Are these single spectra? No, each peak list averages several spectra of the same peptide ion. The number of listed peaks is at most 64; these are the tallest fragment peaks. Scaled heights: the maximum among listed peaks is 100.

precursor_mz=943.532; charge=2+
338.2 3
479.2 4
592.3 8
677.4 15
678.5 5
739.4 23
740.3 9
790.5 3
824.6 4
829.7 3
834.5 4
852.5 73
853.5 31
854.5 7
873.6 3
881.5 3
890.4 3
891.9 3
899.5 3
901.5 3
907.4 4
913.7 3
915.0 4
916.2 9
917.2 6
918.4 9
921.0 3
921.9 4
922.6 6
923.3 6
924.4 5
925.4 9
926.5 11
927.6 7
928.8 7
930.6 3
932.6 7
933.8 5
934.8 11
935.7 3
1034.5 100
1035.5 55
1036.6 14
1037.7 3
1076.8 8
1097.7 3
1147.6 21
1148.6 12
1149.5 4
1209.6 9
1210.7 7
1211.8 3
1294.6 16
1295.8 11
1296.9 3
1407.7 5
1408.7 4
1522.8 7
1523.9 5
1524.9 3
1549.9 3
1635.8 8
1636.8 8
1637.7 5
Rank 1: HLIDLFIPFLPLEYR, probability 0.99
Chemical formula: C94H140N20O21 | Theoretical neutral mass: 1885.0502 Da | Share of listed intensity explained: 69% | Protein: Torsin-3A (Tor3a, Q5M936) | Taxon: Rattus norvegicus
Assigned peaks: 338.2 (y2); 479.2 (b4); 592.3 (b5); 677.4 (y5); 678.5 (y5 13C); 739.4 (b6); 740.3 (b6 13C); 790.5 (y6); 834.5 (b7-H2O); 852.5 (b7); 853.5 (b7 13C); 934.8 (precursor-H2O(2+)); 1034.5 (y8); 1035.5 (y8 13C); 1147.6 (y9); 1148.6 (y9 13C); 1209.6 (b10); 1210.7 (b10 13C); 1294.6 (y10); 1407.7 (y11); 1408.7 (y11 13C); 1522.8 (y12); 1523.9 (y12 13C); 1635.8 (y13); 1636.8 (y13 13C)

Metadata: Biological source: Rattus norvegicus. Fragmentation was done with CID. Fragment masses are of low resolution, good to about 0.5 m/z.